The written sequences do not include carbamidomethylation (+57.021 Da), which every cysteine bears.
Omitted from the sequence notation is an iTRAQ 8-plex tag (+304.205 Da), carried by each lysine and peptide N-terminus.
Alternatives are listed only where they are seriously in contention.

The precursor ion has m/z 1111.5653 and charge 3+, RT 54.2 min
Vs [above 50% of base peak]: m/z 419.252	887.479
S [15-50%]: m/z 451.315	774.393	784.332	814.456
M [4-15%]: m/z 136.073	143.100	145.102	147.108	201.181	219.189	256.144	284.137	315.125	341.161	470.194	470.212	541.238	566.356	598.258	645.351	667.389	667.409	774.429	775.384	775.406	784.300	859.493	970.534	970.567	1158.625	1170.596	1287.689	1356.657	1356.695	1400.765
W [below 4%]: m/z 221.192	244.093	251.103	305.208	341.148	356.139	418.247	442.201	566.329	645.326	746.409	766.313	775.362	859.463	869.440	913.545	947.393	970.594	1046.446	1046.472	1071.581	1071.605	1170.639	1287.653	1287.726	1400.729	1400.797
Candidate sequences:
1. NPEEIPWGEAGADYVIESTGVFTDK | confident
Formula: C136[13C]14H226N34[15N]2O49 | Precursor error: +0.9 ppm | Cleavages seen: 16 of 24 | Stretches of unproven order: P2-E3, P6-W7, G8-E9, A10-V15
Fragment matches: 136.07 -> imm(Y) | 244.09 -> GAD internal | 256.14 -> PW-28 internal | 284.14 -> PW internal | 341.16 -> PWG internal | 419.25 -> b1 | 451.32 -> y1 | 541.24 -> PWGEA internal | 566.36 -> y2 | 598.26 -> PWGEAG internal | 645.35 -> b3 | 667.39 -> y3 | 774.39 -> b4 | 814.46 -> y4 | 887.48 -> b5 | 913.55 -> y5 | 970.57 -> y6 | 1071.61 -> y7 | 1158.63 -> y8 | 1170.60 -> b7 | 1287.69 -> y9 | 1356.66 -> b9 | 1400.77 -> y10

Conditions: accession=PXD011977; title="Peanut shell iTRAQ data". The sample comes from Arachis hypogaea. Conditions of this sample: run type: fraction series; material: shell; extract: high-pH reversed-phase peptide fraction; itraq channels: mixed treatment conditions. Digestion of the proteins employed trypsin. The experiment used TripleTOF 5600 as its mass spectrometer.